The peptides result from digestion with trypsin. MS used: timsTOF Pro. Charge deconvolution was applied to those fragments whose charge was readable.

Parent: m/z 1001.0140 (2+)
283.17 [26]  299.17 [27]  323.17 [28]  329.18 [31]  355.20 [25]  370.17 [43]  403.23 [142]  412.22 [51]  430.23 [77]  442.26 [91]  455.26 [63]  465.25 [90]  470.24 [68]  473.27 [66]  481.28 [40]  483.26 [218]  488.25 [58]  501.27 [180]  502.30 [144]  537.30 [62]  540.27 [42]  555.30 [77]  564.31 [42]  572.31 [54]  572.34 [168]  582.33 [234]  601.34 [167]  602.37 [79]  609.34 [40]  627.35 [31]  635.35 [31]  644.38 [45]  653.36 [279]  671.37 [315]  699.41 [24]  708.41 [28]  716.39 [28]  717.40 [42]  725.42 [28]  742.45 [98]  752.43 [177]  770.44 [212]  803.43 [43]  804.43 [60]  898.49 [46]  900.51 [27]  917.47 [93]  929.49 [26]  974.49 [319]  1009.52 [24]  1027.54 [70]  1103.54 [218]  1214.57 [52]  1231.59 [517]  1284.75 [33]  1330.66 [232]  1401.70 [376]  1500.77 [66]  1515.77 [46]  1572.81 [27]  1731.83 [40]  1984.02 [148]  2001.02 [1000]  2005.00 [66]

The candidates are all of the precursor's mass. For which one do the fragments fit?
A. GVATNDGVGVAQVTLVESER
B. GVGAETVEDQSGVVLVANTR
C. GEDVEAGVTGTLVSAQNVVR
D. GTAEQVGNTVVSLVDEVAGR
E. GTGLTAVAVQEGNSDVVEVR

Choice E (GTGLTAVAVQEGNSDVVEVR). b and y ions matched: 1 for A, 0 for B, 0 for C, 0 for D and 18 for E.

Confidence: secure, 99%
Assigned peaks: 403.23 -> y3+ | 502.30 -> y4+ | 716.39 -> y6+ | 803.43 -> y7+ | 917.47 -> y8+ | 974.49 -> y9+ | 1103.54 -> y10+ | 1231.59 -> y11+ | 1330.66 -> y12+ | 1401.70 -> y13+ | 1500.77 -> y14+ | 329.18 -> b4+ | 430.23 -> b5+ | 501.27 -> b6+ | 671.37 -> b8+ | 770.44 -> b9+ | 898.49 -> b10+ | 1027.54 -> b11+ | 1214.57 -> y11-NH3+ | 412.22 -> b5-H2O+ | 483.26 -> b6-H2O+ | 582.33 -> b7-H2O+ | 653.36 -> b8-H2O+ | 752.43 -> b9-H2O+ | 1009.52 -> b11-H2O+ | 473.27 -> a6+ | 742.45 -> a9+ | 2001.02 -> parent+ | 299.17 -> int(AVQ)